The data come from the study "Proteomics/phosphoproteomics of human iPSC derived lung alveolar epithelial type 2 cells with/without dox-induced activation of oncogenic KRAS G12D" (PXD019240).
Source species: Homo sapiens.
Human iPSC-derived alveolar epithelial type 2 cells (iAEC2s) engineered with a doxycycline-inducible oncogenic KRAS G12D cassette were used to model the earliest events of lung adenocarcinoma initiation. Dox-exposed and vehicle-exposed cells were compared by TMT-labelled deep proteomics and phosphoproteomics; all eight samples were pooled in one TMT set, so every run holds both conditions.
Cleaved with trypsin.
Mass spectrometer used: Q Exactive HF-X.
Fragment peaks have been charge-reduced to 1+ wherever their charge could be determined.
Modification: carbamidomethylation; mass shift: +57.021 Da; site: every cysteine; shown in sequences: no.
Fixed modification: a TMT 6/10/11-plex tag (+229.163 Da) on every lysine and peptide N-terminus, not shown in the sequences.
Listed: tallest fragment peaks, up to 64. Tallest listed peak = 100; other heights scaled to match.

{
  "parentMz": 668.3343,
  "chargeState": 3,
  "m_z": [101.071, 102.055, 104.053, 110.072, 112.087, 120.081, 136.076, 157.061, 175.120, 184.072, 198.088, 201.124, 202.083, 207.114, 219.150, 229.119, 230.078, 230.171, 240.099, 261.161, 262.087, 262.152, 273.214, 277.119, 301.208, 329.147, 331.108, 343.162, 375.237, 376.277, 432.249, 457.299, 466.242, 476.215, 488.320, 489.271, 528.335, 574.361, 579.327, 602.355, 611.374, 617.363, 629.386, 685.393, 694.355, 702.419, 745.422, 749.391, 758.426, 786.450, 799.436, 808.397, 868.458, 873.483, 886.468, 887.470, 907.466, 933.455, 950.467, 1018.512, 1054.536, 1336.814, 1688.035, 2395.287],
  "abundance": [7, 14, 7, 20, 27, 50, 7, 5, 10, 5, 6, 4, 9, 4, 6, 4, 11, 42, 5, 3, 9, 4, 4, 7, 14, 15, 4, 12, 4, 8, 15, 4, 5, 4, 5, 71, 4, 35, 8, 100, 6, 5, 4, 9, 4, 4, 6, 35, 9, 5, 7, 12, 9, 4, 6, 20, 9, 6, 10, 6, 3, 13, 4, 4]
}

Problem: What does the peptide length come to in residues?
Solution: Peptide length = 15 residues.

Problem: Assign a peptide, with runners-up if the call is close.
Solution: AMGIM(+15.99)NSFLNDIFER [near certain, 98%]

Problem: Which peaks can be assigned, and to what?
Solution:
ion	m/z
y1	175.120
b1	301.208
b2	432.249
b3	489.271
b4	602.355
b5	749.391
b7	950.467
b5-CH4SO	685.393
b6-CH4SO	799.436
b7-CH4SO	886.468
a1	273.214
a4	574.361
int. NS-H2O	184.072
int. DI-CO	201.124
int. NS	202.083
int. DI	229.119
int. ND	230.078
int. FL	261.161
int. M(+15.99)N	262.087
int. FE	277.119
int. LND	343.162
imm(E)	102.055
imm(M)	104.053
imm(R-NH3)	112.087
imm(F)	120.081
tag ion	230.171

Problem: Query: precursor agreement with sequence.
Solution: -2.2 ppm, based on a calculated m/z of 668.3358.